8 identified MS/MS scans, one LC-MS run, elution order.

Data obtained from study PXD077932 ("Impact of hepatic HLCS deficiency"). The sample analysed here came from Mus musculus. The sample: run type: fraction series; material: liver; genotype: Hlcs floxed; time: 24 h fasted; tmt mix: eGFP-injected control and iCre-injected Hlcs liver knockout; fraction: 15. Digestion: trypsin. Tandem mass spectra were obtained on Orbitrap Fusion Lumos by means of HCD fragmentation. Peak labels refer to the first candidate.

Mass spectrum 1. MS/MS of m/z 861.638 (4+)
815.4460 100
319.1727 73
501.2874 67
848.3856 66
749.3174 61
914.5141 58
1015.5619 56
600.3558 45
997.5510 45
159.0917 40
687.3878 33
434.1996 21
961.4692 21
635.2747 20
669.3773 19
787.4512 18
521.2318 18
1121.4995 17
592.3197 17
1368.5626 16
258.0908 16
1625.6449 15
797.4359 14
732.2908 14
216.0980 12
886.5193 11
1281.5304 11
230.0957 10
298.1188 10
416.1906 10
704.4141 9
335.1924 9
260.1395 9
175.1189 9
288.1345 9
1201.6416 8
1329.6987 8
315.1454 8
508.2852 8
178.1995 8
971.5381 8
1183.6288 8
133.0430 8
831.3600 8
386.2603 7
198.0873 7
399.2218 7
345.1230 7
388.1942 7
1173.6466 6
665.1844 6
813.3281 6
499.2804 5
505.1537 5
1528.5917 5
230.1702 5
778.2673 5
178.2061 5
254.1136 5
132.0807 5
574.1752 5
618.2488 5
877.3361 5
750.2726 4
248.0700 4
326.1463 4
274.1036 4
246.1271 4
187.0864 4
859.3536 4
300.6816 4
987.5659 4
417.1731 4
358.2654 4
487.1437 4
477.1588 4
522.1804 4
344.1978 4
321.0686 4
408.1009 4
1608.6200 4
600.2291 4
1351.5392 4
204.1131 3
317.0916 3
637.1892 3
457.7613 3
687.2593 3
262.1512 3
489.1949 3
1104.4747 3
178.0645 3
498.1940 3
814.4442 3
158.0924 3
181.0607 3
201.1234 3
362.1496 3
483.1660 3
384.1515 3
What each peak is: {"133.0430": "immonium C(cam)", "158.0924": "y(1)-NH3", "159.0917": "immonium W", "175.1189": "y(1)", "198.0873": "int SQ-H2O", "201.1234": "int VT", "216.0980": "int SQ", "230.0957": "int PC[Carbamidomethyl]-CO", "230.1702": "whole tag", "248.0700": "int C[Carbamidomethyl]S", "258.0908": "int PC[Carbamidomethyl]", "260.1395": "int TW-CO", "262.1512": "y(2)", "274.1036": "int GDT", "288.1345": "int TW", "315.1454": "int WQ", "319.1727": "y(3)", "321.0686": "int C[Carbamidomethyl]C[Carbamidomethyl]", "345.1230": "int PC[Carbamidomethyl]S", "358.2654": "a(2)", "386.2603": "b(2)", "408.1009": "int C[Carbamidomethyl]SC[Carbamidomethyl]", "416.1906": "y(4)-H2O", "417.1731": "y(4)-NH3", "434.1996": "y(4)", "501.2874": "b(3)", "505.1537": "int PC[Carbamidomethyl]SC[Carbamidomethyl]", "521.2318": "y(5)", "600.3558": "b(4)", "618.2488": "y(6)-NH3", "635.2747": "y(6)", "665.1844": "int PC[Carbamidomethyl]SC[Carbamidomethyl]C[Carbamidomethyl]", "669.3773": "b(5)-H2O", "687.3878": "b(5)", "732.2908": "y(7)-NH3", "749.3174": "y(7)", "778.2673": "int PC[Carbamidomethyl]SC[Carbamidomethyl]C[Carbamidomethyl]I", "787.4512": "a(6)", "797.4359": "b(6)-H2O", "813.3281": "y(14)++", "815.4460": "b(6)", "831.3600": "y(8)-NH3", "848.3856": "y(8)", "886.5193": "a(7)", "914.5141": "b(7)", "961.4692": "y(9)", "987.5659": "a(8)", "997.5510": "b(8)-H2O", "1015.5619": "b(8)", "1104.4747": "y(10)-NH3", "1121.4995": "y(10)", "1173.6466": "a(9)", "1183.6288": "b(9)-H2O", "1201.6416": "b(9)", "1281.5304": "y(11)", "1329.6987": "b(10)", "1351.5392": "y(12)-NH3", "1368.5626": "y(12)", "1528.5917": "y(13)", "1608.6200": "y(14)-NH3", "1625.6449": "y(14)"}
Suggested sequence: [TMT6plex]-GVDVSQVTWQSQGDTPC[Carbamidomethyl]SC[Carbamidomethyl]C[Carbamidomethyl]IVNNSN[Deamidated]GSR with an M+1 precursor
Conf.: strong

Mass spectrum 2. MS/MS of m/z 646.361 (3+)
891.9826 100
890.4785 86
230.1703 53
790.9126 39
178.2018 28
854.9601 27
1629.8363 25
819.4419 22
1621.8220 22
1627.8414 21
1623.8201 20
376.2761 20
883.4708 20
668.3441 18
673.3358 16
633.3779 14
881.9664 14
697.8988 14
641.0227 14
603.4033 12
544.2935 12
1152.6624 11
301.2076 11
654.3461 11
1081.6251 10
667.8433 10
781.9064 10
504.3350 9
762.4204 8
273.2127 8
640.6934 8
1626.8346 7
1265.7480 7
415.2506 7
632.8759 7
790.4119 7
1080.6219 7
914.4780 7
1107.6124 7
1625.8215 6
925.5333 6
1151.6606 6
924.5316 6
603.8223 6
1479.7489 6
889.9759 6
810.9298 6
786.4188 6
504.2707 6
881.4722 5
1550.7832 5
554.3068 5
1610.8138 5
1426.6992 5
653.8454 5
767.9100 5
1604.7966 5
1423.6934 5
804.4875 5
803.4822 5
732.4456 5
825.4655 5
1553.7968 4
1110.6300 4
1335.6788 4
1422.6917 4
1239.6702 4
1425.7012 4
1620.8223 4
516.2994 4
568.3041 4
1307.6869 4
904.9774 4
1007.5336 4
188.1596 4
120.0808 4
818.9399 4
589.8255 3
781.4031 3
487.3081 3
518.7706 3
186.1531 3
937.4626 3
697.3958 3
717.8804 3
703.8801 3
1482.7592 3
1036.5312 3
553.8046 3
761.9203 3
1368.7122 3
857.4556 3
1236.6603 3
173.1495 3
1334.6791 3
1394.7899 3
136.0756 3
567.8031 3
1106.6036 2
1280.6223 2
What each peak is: {"230.1703": "whole tag", "273.2127": "a(1)", "301.2076": "b(1)", "376.2761": "y(1)", "415.2506": "b(2)", "487.3081": "y(2)-NH3", "504.3350": "y(2)", "516.2994": "a(3)", "544.2935": "b(3)", "603.4033": "y(3)", "632.8759": "y(10)++", "640.6934": "p-NH3+++", "641.0227": "p-NH3+++ iso1", "673.3358": "b(4)", "697.3958": "y(11)++", "761.9203": "y(12)++", "786.4188": "b(5)", "818.9399": "y(13)++", "825.4655": "y(5)", "857.4556": "b(6)", "914.4780": "b(7)", "924.5316": "y(6)", "925.5333": "y(6) iso1", "1080.6219": "y(8)", "1151.6606": "y(9)", "1334.6791": "b(11)", "1335.6788": "b(11) iso1"}
Suggested sequence: [TMT6plex]-ANEELAGVVAEVQK[TMT6plex], carrying a sodium ion in place of a proton (+21.982 Da) at an undetermined site
Conf.: strong

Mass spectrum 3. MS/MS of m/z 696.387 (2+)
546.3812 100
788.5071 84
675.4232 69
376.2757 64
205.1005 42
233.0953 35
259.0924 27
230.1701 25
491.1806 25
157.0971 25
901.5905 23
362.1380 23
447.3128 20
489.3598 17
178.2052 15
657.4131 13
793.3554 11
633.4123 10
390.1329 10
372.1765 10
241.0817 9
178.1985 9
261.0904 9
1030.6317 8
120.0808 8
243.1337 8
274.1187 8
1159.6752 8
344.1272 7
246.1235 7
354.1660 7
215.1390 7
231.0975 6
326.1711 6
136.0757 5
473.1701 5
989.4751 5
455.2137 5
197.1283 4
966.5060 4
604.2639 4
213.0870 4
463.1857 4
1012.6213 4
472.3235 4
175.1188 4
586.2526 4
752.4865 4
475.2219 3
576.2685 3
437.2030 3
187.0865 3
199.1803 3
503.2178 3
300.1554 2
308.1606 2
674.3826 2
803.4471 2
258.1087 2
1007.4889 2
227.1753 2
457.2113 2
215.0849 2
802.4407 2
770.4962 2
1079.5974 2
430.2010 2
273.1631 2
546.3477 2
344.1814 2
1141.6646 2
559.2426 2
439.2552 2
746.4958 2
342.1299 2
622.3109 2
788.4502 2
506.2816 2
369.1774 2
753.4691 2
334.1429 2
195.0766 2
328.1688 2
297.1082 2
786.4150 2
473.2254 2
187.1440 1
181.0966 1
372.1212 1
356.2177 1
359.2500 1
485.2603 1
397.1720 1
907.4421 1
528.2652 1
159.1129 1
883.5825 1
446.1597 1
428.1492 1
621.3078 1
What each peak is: {"199.1803": "int IL-CO", "205.1005": "a(2)", "215.0849": "b(2)-H2O", "215.1390": "int EI-CO", "227.1753": "int IL", "230.1701": "whole tag", "231.0975": "int EE-CO", "233.0953": "b(2)", "241.0817": "int EE-H2O", "243.1337": "int EI", "259.0924": "int EE", "261.0904": "int ME", "300.1554": "int LEG", "334.1429": "a(3)", "344.1272": "b(3)-H2O", "354.1660": "int EEI-H2O", "356.2177": "int EIL", "359.2500": "y(1)-NH3", "362.1380": "b(3)", "372.1212": "int MEE-H2O", "372.1765": "int EEI", "376.2757": "y(1)", "390.1329": "int MEE", "463.1857": "a(4)", "473.1701": "b(4)-H2O", "485.2603": "int EEIL", "489.3598": "y(2)", "491.1806": "b(4)", "503.2178": "int MEEI", "546.3812": "y(3)", "576.2685": "a(5)", "586.2526": "b(5)-H2O", "604.2639": "b(5)", "657.4131": "y(4)-H2O", "675.4232": "y(4)", "770.4962": "y(5)-H2O", "788.5071": "y(5)", "883.5825": "y(6)-H2O", "901.5905": "y(6)", "1012.6213": "y(7)-H2O", "1030.6317": "y(7)", "1141.6646": "y(8)-H2O", "1159.6752": "y(8)"}
Suggested sequence: TMEEILEGLK[TMT6plex]
Conf.: very strong

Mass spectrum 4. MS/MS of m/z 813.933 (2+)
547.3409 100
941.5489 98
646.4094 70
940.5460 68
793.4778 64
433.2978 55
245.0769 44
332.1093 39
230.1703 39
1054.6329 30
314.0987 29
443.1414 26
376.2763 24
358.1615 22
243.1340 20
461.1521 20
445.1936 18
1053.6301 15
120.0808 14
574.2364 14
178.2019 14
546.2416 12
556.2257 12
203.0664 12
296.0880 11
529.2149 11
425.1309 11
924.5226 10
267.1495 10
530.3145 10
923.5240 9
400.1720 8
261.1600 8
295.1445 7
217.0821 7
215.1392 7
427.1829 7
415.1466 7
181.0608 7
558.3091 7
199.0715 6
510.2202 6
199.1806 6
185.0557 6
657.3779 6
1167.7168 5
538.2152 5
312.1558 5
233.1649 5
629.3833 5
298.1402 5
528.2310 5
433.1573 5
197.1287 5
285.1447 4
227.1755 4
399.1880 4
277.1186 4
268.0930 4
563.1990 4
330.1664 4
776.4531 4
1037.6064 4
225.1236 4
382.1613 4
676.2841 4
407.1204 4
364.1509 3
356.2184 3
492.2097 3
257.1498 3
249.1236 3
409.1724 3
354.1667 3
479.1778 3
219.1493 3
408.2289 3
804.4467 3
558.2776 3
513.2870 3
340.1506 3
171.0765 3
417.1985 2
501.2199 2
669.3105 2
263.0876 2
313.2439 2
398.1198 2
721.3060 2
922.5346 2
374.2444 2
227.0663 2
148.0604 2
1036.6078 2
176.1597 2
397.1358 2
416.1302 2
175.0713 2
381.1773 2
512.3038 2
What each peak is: {"120.0808": "immonium F", "175.0713": "int SD-CO", "185.0557": "int SD-H2O", "199.0715": "b(2)-H2O", "199.1806": "int LI-CO", "203.0664": "int SD", "215.1392": "int EL-CO", "217.0821": "b(2)", "225.1236": "int EL-H2O", "227.0663": "int DE-H2O", "227.1755": "int LI", "230.1703": "whole tag", "233.1649": "int IF-CO", "243.1340": "int EL", "245.0769": "int DE", "261.1600": "int IF", "267.1495": "int FF-CO", "295.1445": "int FF", "314.0987": "b(3)-H2O", "332.1093": "b(3)", "340.1506": "int DEL-H2O", "356.2184": "int ELI", "358.1615": "int DEL", "374.2444": "int LIF", "376.2763": "y(1)", "408.2289": "int IFF", "433.1573": "a(4)", "433.2978": "y(2)", "443.1414": "b(4)-H2O", "445.1936": "int SDEL", "461.1521": "b(4)", "530.3145": "y(3)-NH3", "546.2416": "a(5)", "547.3409": "y(3)", "556.2257": "b(5)-H2O", "574.2364": "b(5)", "629.3833": "y(4)-NH3", "646.4094": "y(4)", "669.3105": "b(6)-H2O", "776.4531": "y(5)-NH3", "793.4778": "y(5)", "923.5240": "y(6)-NH3", "940.5460": "y(6)", "1036.6078": "y(7)-NH3", "1053.6301": "y(7)"}
Suggested sequence: ESDELIFFVNGK[TMT6plex]
Conf.: very strong

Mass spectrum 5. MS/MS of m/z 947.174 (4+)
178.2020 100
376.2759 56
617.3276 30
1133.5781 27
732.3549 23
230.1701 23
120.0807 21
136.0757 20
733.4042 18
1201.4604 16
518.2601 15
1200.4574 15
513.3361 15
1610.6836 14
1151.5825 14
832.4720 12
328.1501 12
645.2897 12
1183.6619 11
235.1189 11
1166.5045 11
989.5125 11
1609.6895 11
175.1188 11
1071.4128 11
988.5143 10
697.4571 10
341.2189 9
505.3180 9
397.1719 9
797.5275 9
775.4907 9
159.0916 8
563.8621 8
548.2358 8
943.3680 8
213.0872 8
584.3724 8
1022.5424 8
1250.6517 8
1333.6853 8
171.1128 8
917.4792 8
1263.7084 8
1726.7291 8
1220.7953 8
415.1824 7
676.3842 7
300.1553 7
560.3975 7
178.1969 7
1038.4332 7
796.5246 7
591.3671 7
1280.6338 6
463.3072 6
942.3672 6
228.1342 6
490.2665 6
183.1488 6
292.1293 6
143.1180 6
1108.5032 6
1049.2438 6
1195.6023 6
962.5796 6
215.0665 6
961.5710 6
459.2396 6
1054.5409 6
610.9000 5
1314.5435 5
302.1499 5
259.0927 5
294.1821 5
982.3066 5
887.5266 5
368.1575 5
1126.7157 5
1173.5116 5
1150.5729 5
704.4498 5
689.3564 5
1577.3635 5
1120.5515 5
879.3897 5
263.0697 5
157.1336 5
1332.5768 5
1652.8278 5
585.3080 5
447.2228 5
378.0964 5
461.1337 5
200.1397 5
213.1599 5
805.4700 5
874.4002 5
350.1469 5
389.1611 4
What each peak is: {"120.0807": "immonium F", "159.0916": "immonium W", "175.1188": "y(1)", "230.1701": "whole tag", "447.2228": "b(2)", "490.2665": "a(3)", "518.2601": "b(3)", "617.3276": "b(4)", "732.3549": "b(5)", "879.3897": "b(6)", "942.3672": "y(6)", "943.3680": "y(6) iso1", "1071.4128": "y(7)", "1108.5032": "b(19)-NH3++", "1166.5045": "b(9)", "1200.4574": "y(8)", "1201.4604": "y(8) iso1", "1609.6895": "y(13)", "1610.6836": "y(13) iso1"}
Suggested sequence: [TMT6plex]-GC[Carbamidomethyl]AVDM[Oxidation]DTALATFIPHDN[Deamidated]GPAAIEEC[Carbamidomethyl]C[Carbamidomethyl]NWFR with an M+1 precursor
Conf.: strong

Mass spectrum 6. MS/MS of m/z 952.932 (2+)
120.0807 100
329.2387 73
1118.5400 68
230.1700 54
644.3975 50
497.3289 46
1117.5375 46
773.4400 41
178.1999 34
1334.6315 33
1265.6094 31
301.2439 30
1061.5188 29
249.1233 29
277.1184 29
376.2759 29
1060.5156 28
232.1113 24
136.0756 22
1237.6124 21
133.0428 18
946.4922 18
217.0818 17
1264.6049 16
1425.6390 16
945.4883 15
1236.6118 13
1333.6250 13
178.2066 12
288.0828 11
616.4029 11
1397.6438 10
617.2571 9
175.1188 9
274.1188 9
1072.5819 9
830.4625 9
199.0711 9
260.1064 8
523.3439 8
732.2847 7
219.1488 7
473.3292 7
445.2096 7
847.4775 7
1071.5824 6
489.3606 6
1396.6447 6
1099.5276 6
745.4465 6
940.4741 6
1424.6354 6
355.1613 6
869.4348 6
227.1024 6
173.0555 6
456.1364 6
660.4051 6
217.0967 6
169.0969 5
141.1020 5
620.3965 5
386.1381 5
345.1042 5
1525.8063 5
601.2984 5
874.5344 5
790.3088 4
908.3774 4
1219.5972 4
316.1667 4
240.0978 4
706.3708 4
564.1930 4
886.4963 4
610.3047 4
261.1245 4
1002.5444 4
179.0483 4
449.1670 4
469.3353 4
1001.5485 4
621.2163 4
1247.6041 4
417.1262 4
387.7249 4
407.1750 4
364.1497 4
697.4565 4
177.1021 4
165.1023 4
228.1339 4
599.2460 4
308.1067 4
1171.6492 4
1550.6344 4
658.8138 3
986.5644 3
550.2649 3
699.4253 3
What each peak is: {"120.0807": "immonium F", "133.0428": "immonium C(cam)", "217.0818": "y(2)-H2O", "230.1700": "whole tag", "288.0828": "int GDD", "301.2439": "a(1)", "316.1667": "int PAF", "329.2387": "b(1)", "345.1042": "int GDDG", "364.1497": "y(3)-H2O", "407.1750": "int FC[Carbamidomethyl]V", "417.1262": "int EGDD", "445.2096": "int PAFE", "449.1670": "int FEGD", "469.3353": "a(3)", "497.3289": "b(3)", "616.4029": "a(4)", "617.2571": "int PAFEGD", "644.3975": "b(4)", "745.4465": "a(5)", "773.4400": "b(5)", "830.4625": "b(6)", "945.4883": "b(7)", "1060.5156": "b(8)", "1061.5188": "b(8) iso1", "1099.5276": "b(9)-H2O", "1117.5375": "b(9)", "1236.6118": "a(10)", "1264.6049": "b(10)", "1396.6447": "a(11)", "1397.6438": "a(11) iso1", "1424.6354": "b(11)"}
Suggested sequence: [TMT6plex]-VPAFEGDDGFC[Carbamidomethyl]VFES
Conf.: very strong

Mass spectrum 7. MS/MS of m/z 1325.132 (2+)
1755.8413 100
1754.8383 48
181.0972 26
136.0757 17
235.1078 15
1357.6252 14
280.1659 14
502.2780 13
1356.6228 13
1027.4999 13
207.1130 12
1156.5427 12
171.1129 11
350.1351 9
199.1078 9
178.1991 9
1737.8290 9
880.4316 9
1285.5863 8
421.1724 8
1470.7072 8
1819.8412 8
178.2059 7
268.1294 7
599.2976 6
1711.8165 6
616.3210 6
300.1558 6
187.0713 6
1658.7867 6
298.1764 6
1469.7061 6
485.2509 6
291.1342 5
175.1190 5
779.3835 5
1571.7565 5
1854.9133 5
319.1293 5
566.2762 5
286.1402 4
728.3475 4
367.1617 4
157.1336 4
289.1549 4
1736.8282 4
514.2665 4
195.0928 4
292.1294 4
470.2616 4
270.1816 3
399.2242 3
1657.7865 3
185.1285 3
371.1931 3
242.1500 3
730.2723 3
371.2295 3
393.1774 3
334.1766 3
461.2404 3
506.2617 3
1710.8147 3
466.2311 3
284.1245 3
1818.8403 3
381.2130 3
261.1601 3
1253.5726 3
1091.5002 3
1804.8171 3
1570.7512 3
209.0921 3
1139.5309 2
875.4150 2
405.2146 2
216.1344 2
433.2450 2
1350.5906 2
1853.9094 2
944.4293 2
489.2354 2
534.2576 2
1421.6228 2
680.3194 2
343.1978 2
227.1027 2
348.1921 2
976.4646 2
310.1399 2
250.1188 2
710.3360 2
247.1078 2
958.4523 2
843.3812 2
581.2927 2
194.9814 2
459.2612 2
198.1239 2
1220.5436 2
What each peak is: {"136.0757": "immonium Y", "175.1190": "y(1)", "207.1130": "a(2)", "235.1078": "b(2)", "348.1921": "b(3)", "405.2146": "b(4)", "502.2780": "y(4)-CH4SO", "506.2617": "a(5)", "534.2576": "b(5)", "566.2762": "y(4)", "616.3210": "y(5)-CH4SO", "680.3194": "y(5)", "779.3835": "y(6)-CH4SO", "843.3812": "y(6)", "880.4316": "y(7)-CH4SO", "944.4293": "y(7)", "1027.4999": "y(8)-CH4SO", "1091.5002": "y(8)", "1156.5427": "y(9)-CH4SO", "1220.5436": "y(9)", "1285.5863": "y(10)-CH4SO", "1356.6228": "y(11)-CH4SO", "1357.6252": "y(11)-CH4SO iso1", "1469.7061": "y(12)-CH4SO", "1470.7072": "y(12)-CH4SO iso1", "1570.7512": "y(13)-CH4SO", "1657.7865": "y(14)-CH4SO", "1658.7867": "y(14)-CH4SO iso1", "1754.8383": "y(15)-CH4SO", "1755.8413": "y(15)-CH4SO iso1", "1818.8403": "y(15)", "1853.9094": "y(16)-CH4SO", "1854.9133": "y(16)-CH4SO iso1"}
Suggested sequence: YAIGEPTVPSTLAEEFTYNPFM[Oxidation]R
Conf.: strong

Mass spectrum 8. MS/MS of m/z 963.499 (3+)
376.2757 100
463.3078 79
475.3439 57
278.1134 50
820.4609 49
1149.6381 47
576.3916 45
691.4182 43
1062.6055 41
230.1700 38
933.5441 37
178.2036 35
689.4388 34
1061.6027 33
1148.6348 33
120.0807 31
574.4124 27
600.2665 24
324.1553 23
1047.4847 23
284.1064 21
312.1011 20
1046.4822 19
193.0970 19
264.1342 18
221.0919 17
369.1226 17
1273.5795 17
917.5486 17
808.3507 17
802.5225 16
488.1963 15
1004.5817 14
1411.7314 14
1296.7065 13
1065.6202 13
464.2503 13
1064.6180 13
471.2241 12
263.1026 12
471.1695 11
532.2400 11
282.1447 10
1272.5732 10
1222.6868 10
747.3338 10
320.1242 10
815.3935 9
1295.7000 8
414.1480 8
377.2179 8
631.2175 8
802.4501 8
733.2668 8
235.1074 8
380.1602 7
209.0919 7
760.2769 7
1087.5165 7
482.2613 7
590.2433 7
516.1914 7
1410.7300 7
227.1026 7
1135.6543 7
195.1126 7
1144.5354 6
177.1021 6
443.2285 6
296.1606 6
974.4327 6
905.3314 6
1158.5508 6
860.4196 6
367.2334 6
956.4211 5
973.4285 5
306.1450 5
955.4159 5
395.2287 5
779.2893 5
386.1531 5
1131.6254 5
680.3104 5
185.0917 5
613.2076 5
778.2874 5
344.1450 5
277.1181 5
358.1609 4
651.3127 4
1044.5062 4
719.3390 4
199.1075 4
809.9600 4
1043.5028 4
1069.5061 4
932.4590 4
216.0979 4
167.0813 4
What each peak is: {"120.0807": "immonium F", "199.1075": "a(2)", "209.0919": "b(2)-H2O", "227.1026": "b(2)", "230.1700": "whole tag", "264.1342": "int PPS-H2O", "282.1447": "int PPS", "296.1606": "a(3)", "306.1450": "b(3)-H2O", "324.1553": "b(3)", "344.1450": "int DLD", "376.2757": "y(1)", "395.2287": "int PPSI", "471.2241": "int PPEF", "475.3439": "y(2)", "482.2613": "int PPSIS", "532.2400": "b(5)-H2O", "574.4124": "y(3)", "600.2665": "int PPEFE", "689.4388": "y(4)", "747.3338": "int PPEFEF", "802.5225": "y(5)", "808.3507": "b(7)-H2O", "917.5486": "y(6)", "955.4159": "b(8)-H2O", "956.4211": "b(8)-H2O iso1", "973.4285": "b(8)", "974.4327": "b(8) iso1", "1064.6180": "y(7)", "1065.6202": "y(7) iso1", "1135.6543": "y(8)", "1222.6868": "y(9)", "1272.5732": "b(11)"}
Suggested sequence: EPPPEFEFIADPPSISAFDLDVVK[TMT6plex]
Conf.: very strong